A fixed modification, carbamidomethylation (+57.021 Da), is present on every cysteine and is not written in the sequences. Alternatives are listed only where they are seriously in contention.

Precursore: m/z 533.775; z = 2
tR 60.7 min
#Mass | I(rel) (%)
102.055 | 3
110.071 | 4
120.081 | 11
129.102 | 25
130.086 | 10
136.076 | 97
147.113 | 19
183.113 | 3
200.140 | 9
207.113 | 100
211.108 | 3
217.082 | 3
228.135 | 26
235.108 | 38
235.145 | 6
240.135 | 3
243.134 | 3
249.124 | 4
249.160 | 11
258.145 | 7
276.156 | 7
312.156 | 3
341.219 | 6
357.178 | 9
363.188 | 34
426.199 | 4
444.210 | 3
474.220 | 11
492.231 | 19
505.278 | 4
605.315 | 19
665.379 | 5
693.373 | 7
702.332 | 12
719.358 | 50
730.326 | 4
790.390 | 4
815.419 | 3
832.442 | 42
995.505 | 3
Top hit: AYINLESEK (confidence 99%)
PTMs: none | Molecular formula: C47H75N11O17 | Monoisotopic mass: 1065.5342 Da | Bond coverage: 8 of 8 | Protein match: Molybdate ABC transporter substrate-binding protein (HMPREF0397_0574, D5RBI9) | Position in protein: 201-209 | Protein's organism: Fusobacterium nucleatum
Peak identities: 147.113 -> y1; 276.156 -> y2; 363.188 -> y3; 492.231 -> y4; 605.315 -> y5; 719.358 -> y6; 832.442 -> y7; 995.505 -> y8; 235.108 -> b2; 129.102 -> y1-H2O; 130.086 -> y1-NH3; 258.145 -> y2-H2O; 474.220 -> y4-H2O; 702.332 -> y6-NH3; 815.419 -> y7-NH3; 207.113 -> a2; 200.140 -> int(IN-CO); 217.082 -> int(ES); 228.135 -> int(IN); 243.134 -> int(LE); 341.219 -> int(INL); 357.178 -> int(NLE); 444.210 -> int(NLES); 102.055 -> immonium E; 136.076 -> immonium Y

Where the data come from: Sample species: Fusobacterium nucleatum subsp. nucleatum ATCC 23726. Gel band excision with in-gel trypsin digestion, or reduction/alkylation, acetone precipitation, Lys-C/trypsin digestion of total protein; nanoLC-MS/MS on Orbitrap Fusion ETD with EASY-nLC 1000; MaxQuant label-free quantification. Sample details: strain: ATCC 23726; material: cells; genome: NZ_CP028109.1. The enzyme used for digestion was trypsin. Instrument and fragmentation method: Orbitrap Fusion, HCD.